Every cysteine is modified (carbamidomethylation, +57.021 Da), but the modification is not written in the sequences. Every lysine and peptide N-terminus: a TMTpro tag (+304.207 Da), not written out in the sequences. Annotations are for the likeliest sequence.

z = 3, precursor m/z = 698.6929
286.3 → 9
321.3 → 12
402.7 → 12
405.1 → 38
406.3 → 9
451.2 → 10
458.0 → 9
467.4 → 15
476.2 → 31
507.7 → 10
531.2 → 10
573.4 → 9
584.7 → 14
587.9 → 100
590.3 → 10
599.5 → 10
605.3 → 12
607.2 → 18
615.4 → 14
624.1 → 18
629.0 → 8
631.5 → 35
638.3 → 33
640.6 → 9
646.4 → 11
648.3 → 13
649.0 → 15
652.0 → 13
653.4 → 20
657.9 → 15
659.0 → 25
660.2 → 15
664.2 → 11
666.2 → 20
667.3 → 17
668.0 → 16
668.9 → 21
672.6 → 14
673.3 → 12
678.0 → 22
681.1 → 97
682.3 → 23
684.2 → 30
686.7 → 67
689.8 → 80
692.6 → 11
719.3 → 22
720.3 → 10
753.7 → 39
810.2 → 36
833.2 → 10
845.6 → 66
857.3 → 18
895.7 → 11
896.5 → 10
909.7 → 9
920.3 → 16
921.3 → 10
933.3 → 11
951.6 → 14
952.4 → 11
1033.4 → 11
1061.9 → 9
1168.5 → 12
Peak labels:
y3	405.1
y3 isotope	406.3
y4	476.2
b8++	587.9
b3	605.3
b9++	631.5
y12++	681.1
b11++	753.7
b12++	810.2
y7	833.2
b13++	845.6
y8	920.3
y8 isotope	921.3
b6	933.3
b15-H2O++	951.6
y9	1033.4
Possible identities: {"ATQQAEQLSN(deam)ELATER": 0.50}
Observed mass: 2093.057 Da

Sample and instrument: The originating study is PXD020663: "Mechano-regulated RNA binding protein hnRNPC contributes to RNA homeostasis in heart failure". The biological source of the sample is Homo sapiens. Proteins were proteolysed with trypsin. Measured on Orbitrap Fusion Lumos (CID). Fragment masses are of low resolution, good to about 0.5 m/z.